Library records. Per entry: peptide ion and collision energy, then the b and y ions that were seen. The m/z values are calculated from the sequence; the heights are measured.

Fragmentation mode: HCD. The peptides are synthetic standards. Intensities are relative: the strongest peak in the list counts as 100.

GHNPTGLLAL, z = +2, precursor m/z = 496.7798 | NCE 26
BEGIN PEAKS
790.421;100 b8,
677.337;79 b7,
203.139;62 y2,
861.458;42 b9,
132.102;30 y1,
395.714;28 b8^2,
431.233;16 b9^2,
339.172;8 b7^2,
309.131;6 b3,
316.223;5 y3,
564.253;5 b6,
195.088;3 b2,
507.231;2 b5
END PEAKS

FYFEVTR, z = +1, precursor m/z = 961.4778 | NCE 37
BEGIN PEAKS
311.139;100 b2,
175.119;46 y1,
458.207;27 b3,
375.235;15 y3,
587.250;11 b4,
276.167;9 y2,
504.278;5 y4,
651.346;5 y5
END PEAKS

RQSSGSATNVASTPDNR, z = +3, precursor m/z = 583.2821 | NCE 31
BEGIN PEAKS
760.358;100 y7,
689.321;83 y6,
889.412;80 b9,
501.242;46 y4,
289.162;35 y2,
494.744;35 b10^2,
674.322;35 b7,
775.369;21 b8,
602.289;18 y5,
603.284;17 b6,
445.210;13 b9^2,
388.188;10 b8^2,
859.427;10 y8,
251.124;9 y4^2,
988.481;7 b10,
516.253;5 b5,
973.470;5 y9,
175.119;4 y1,
337.664;4 b7^2,
301.648;3 y5^2,
459.231;3 b4,
530.263;3 b11^2,
1059.518;3 b11,
285.167;2 b2,
302.146;2 b6^2,
372.199;2 b3,
404.189;2 y3,
645.308;2 y13^2
END PEAKS

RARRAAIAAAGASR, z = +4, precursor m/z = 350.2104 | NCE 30
BEGIN PEAKS
461.247;100 y5,
333.188;81 y3,
532.284;31 y6,
289.519;21 b8^3,
433.775;21 b8^2,
390.210;19 y4,
228.146;15 b2,
204.466;12 b5^3,
262.151;12 y2,
341.715;12 b6^2,
398.257;12 b7^2,
265.840;10 b7^3,
313.198;10 b9^3,
603.321;8 y7,
355.884;6 b11^3,
390.899;6 y12^3,
469.294;6 b9^2,
306.196;4 b5^2,
175.119;2 y1,
231.127;2 y5^2
END PEAKS

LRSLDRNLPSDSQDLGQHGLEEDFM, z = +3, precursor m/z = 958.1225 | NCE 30
BEGIN PEAKS
634.341;100 b11^2,
799.400;80 b14^2,
948.482;59 b17^2,
1017.012;29 b18^2,
585.336;24 b5,
977.403;17 y8,
855.942;15 b15^2,
884.453;15 b16^2,
297.127;10 y2,
484.785;10 b8^2,
1045.522;10 b19^2,
428.243;7 b7^2,
741.887;7 b13^2,
1102.064;7 b20^2,
1275.567;7 y11,
150.058;5 y1,
371.222;5 b6^2,
677.857;5 b12^2,
1162.483;5 y10,
1288.620;5 b23^2,
270.192;2 b2,
840.344;2 y7,
1144.516;2 y20^2,
1267.675;2 b11,
1605.685;2 y14
END PEAKS

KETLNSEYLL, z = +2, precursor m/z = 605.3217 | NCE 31
BEGIN PEAKS
965.457;100 b8,
802.394;78 b7,
132.102;36 y1,
245.186;29 y2,
1078.542;23 b9,
673.352;9 b6,
401.701;6 b7^2,
472.277;6 b4,
586.320;6 b5,
258.145;3 b2,
337.179;3 b6^2
END PEAKS

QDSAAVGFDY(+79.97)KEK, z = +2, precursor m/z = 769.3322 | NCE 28
BEGIN PEAKS
966.397;100 y7,
1065.465;42 y8,
1136.502;23 y9,
647.280;11 y4,
647.789;11 y11^2,
1207.539;11 y10,
1294.572;11 y11,
455.191;10 y6^2,
762.307;10 y5,
909.375;10 y6,
244.093;9 b2,
568.755;9 y9^2,
473.199;7 b5,
402.162;5 b4,
147.113;3 y1,
483.702;3 y7^2,
533.236;3 y8^2,
705.303;3 y12^2,
276.155;2 y2,
331.125;2 b3,
404.250;2 y3
END PEAKS

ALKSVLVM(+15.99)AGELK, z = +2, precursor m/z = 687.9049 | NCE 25
BEGIN PEAKS
1062.586;100 y10,
595.844;99 y11^2,
876.486;54 y8,
763.402;36 y7,
975.554;30 y9,
664.333;23 y6,
612.408;20 b6,
499.324;19 b5,
400.255;17 b4,
260.197;16 y2,
313.223;16 b3,
147.113;11 y1,
711.476;11 b7,
652.386;10 y12^2,
517.298;9 y5,
1115.613;9 b11,
1228.697;8 b12,
446.261;7 y4,
1190.681;7 y11,
185.128;6 b2,
858.512;5 b8,
929.549;3 b9,
558.310;2 b11^2,
986.570;2 b10,
389.239;1 y3
END PEAKS

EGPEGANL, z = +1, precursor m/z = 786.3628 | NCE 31
BEGIN PEAKS
284.124;100 b3,
600.299;44 y6,
541.225;26 b6,
413.167;14 b4,
470.188;14 b5,
246.145;12 y2,
655.268;12 b7
END PEAKS